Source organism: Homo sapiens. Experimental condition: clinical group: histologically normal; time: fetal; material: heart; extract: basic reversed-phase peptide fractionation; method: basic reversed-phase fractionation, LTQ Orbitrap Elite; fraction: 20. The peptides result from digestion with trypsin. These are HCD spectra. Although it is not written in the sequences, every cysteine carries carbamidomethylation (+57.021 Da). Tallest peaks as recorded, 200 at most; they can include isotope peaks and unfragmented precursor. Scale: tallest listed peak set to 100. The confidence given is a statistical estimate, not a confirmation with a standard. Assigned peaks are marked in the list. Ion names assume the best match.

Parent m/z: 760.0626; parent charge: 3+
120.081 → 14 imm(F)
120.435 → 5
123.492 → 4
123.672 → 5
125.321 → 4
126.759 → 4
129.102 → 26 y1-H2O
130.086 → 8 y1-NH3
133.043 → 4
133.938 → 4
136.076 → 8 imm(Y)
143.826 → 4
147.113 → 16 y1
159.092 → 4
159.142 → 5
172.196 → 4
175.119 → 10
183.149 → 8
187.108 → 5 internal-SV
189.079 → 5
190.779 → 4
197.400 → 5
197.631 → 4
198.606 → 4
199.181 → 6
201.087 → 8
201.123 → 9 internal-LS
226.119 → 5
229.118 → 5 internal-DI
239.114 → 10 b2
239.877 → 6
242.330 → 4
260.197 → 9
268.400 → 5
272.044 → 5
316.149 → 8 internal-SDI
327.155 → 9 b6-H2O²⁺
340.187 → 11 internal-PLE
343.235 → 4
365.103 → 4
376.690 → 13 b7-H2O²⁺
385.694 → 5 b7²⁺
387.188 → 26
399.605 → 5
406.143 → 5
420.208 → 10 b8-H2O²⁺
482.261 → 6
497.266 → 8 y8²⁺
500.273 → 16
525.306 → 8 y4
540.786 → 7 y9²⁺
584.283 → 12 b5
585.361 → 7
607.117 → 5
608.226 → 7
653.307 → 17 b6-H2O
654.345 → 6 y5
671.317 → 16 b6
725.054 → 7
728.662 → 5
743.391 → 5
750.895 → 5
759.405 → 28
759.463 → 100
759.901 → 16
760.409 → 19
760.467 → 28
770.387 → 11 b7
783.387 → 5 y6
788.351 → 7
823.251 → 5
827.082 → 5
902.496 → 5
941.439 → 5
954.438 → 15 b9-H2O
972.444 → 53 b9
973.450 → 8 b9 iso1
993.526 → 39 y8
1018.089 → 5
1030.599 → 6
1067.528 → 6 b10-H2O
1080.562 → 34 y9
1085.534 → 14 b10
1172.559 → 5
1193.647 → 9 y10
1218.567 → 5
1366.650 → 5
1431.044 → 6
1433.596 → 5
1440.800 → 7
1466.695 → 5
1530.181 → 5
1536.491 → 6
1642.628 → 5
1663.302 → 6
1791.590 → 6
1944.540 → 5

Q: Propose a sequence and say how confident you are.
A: {"HTTPFSVSDILSPLEESYKK": 0.99}

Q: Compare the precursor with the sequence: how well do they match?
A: The deviation from the calculated m/z of 760.0582 is +5.7 ppm.